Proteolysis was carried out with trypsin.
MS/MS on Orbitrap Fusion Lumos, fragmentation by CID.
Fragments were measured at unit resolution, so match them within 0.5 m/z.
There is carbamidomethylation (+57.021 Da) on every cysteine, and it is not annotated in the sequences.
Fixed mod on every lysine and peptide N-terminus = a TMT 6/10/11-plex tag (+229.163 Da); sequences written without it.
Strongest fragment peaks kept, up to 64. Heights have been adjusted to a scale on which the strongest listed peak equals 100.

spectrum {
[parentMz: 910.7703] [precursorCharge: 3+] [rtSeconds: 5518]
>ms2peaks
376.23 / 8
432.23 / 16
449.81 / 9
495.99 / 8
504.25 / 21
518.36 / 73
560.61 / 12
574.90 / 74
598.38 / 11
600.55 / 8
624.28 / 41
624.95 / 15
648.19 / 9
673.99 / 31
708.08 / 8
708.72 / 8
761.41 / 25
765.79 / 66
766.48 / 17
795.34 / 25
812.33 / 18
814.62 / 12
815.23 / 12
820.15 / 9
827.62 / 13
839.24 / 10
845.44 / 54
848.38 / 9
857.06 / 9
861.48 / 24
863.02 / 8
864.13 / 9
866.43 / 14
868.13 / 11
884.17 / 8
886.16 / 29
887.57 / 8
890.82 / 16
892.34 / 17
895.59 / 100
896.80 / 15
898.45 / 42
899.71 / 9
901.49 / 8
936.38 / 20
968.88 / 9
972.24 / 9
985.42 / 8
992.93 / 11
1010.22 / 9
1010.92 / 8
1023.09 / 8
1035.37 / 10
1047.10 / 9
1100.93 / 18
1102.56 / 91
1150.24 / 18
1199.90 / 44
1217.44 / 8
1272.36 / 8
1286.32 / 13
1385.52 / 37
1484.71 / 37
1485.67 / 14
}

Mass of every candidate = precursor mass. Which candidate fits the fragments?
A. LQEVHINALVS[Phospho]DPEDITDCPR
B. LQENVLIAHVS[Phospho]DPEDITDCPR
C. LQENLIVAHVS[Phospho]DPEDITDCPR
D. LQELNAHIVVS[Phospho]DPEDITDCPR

D: LQELNAHIVVS[Phospho]DPEDITDCPR. The counts of b and y ions that match are 12 for A, 12 for B, 14 for C and 18 for D.

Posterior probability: 0.99
Peak assignments: y3 +CPR 432.23; y5 +TD 648.19; y6 +I 761.41; y9 +PED 1102.56; y10 +D 1217.44; y14^2+ 848.38; b5 827.62; b6 +A 898.45; b7^2+ +H 518.36; b8^2+ +I 574.90; b9^2+ +V 624.28; b10^2+ +V 673.99; b12^2+ +S[Phospho]D 815.23; b15^2+ +PED 985.42; b18^2+ +ITD 1150.24; y13-98 1484.71; y15-98^2+ 868.13; b11-98^2+ 708.72; b12-98^2+ 765.79; b13-98^2+ 814.62; b3 or y10-18^2+ 600.55; y13-98 isotope 1485.67